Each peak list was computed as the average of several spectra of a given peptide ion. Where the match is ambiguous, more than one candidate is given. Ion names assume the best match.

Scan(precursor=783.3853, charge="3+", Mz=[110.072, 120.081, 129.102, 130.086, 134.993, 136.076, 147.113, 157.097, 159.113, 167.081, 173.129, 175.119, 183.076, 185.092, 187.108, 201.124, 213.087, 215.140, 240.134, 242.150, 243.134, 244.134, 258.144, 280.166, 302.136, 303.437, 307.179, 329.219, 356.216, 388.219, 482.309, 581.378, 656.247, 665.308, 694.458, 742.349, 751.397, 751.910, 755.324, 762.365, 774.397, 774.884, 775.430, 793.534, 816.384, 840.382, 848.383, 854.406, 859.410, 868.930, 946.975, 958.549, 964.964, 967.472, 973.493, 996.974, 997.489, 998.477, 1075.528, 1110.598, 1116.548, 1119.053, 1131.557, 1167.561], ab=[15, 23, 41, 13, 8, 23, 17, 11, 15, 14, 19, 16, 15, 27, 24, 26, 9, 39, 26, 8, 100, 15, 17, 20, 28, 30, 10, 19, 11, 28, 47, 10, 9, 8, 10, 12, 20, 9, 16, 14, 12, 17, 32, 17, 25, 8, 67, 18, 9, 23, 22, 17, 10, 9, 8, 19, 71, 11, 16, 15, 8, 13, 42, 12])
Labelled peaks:
147.113,y1
854.406,y6
1167.561,y9
742.349,y12++
848.383,y14++
996.974,y17++
243.134,b2
356.216,b3
816.384,b15++
129.102,y1-H2O
130.086,y1-NH3
964.964,y17-CH4SO++
215.140,a2
110.072,Imm-H
120.081,Imm-F
136.076,Imm-Y
244.134,b2 isotope
Candidate: IELPSIPDGC(cam)VQNAHM(ox)FYIK - 90%
PTMs: carbamidomethylation on C10 and oxidation on M16
Intensity explained: 35%
Backbone bonds with an ion: 8 of 19
Protein: dTDP-4-amino-4,6-dideoxygalactose transaminase (wecE, P27833)
Organism: Escherichia coli

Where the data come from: The biological source of the sample is Escherichia coli. Fragmented by HCD.